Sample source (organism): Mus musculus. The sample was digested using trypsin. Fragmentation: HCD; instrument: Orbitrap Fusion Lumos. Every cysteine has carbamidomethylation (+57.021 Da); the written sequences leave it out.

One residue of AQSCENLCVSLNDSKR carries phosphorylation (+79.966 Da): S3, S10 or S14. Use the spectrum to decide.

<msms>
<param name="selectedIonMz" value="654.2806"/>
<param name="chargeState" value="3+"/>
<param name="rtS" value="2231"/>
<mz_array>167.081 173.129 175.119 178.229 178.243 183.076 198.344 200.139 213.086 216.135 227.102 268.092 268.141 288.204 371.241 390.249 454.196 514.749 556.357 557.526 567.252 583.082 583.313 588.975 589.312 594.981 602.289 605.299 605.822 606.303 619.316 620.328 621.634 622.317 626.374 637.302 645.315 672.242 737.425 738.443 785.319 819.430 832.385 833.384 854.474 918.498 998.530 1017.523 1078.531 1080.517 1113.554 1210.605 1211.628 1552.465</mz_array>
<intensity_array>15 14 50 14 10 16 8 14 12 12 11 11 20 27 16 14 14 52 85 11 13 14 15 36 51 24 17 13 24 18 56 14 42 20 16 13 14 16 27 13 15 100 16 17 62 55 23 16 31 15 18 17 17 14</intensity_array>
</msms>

The evidence from y7 at 819.430, y8 at 918.498 and y9 at 1078.531 fits S3 and not S10. The modification must be on S3, not on S14, to fit y5 at 619.316, y7 at 819.430 and y8 at 918.498. The modified residue is S3: AQS(ph)CENLCVSLNDSKR.

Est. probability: 99%
Labelled peaks:
m/z 175.12: y1
m/z 183.08: b2-NH3
m/z 390.25: y3
m/z 602.29: y5-NH3
m/z 619.32: y5
m/z 672.24: b6-H3PO4
m/z 785.32: b7-H3PO4
m/z 819.43: y7
m/z 832.39: y14-H3PO4++
m/z 918.50: y8
m/z 1078.53: y9